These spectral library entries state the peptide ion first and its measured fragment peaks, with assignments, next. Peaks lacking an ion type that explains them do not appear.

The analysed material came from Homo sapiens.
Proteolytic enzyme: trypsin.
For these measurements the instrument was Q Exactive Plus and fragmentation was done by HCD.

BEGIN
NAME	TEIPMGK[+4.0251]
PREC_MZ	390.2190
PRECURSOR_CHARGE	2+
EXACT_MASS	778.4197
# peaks
[84.044] 10 <E-H2O immonium>
[86.097] 55 <L/I immonium>
[102.055] 7 <E immonium>
[104.053] 5 <M immonium>
[133.127] 10 <y1-H2O>
[134.111] 4 <y1-NH3>
[151.138] 8 <y1>
[183.150] 4 <IP-CO internal>
[190.149] 6 <y2-H2O>
[201.105] 14 <PM-CO internal>
[203.103] 84 <a2>
[208.159] 52 <y2>
[211.144] 8 <IP internal>
[213.088] 7 <b2-H2O>
[218.630] 5 <y4^2>
[229.101] 9 <PM internal>
[231.098] 94 <b2>
[286.121] 10 <PMG internal>
[339.199] 23 <y3>
[418.243] 6 <y4-H2O>
[436.253] 100 <y4>
[549.338] 35 <y5>
[660.374] 4 <y6-H2O>
END
P(correct): 99%

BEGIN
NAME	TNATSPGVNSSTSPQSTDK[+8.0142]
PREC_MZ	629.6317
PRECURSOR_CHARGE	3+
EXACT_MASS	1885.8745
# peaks
[155.082] 28 <PG internal>
[202.084] 24 <NS internal>
[216.098] 79 <b2>
[226.119] 12 <PQ internal>
[242.114] 34 <SPG internal>
[254.151] 15 <PGV internal>
[287.135] 31 <b3>
[342.178] 26 <y6^2>
[343.162] 11 <TSPG internal>
[368.197] 24 <PGVN internal>
[388.183] 15 <b4>
[455.226] 18 <PGVNS internal>
[457.204] 16 <b5-H2O>
[458.241] 22 <y4>
[586.296] 12 <y5>
[611.290] 18 <b7-H2O>
[683.344] 100 <y6>
[706.847] 22 <y14^2>
[728.364] 13 <b8>
[770.366] 50 <y7>
[871.422] 59 <y8>
[958.461] 47 <y9>
[1159.541] 17 <y11>
END
P(correct): 99%

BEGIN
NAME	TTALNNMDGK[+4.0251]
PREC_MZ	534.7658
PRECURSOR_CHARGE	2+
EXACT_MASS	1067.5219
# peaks
[133.127] 17 <y1-H2O>
[145.097] 15 <TA-CO internal>
[151.138] 8 <y1>
[173.092] 11 <TA internal>
[175.108] 98 <a2>
[185.092] 81 <b2-H2O>
[203.103] 78 <b2>
[208.160] 35 <y2>
[229.094] 10 <NN internal>
[256.129] 54 <b3-H2O>
[274.141] 17 <b3>
[323.187] 29 <y3>
[342.179] 6 <LNN internal>
[454.228] 21 <y4>
[475.164] 6 <NNMD internal>
[551.244] 6 <y5-NH3>
[568.269] 30 <y5>
[665.289] 16 <y6-NH3>
[682.313] 74 <y6>
[778.373] 7 <y7-NH3>
[795.398] 64 <y7>
[849.412] 10 <y8-NH3>
[866.435] 100 <y8>
[967.474] 11 <y9>
END
P(correct): 99%

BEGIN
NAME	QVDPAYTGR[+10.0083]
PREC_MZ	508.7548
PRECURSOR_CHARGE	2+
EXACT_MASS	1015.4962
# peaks
[136.076] 14 <Y immonium>
[185.128] 7 <y1>
[200.140] 32 <a2>
[210.124] 9 <b2-H2O>
[211.109] 10 <b2-NH3>
[242.151] 11 <y2>
[325.151] 19 <b3-H2O>
[337.678] 24 <y6^2>
[343.198] 12 <y3>
[423.190] 11 <b4-NH3>
[499.753] 31 <prec-H2O^2>
[506.260] 20 <y4>
[577.295] 19 <y5>
[674.350] 100 <y6>
[789.370] 31 <y7>
END
P(correct): 99%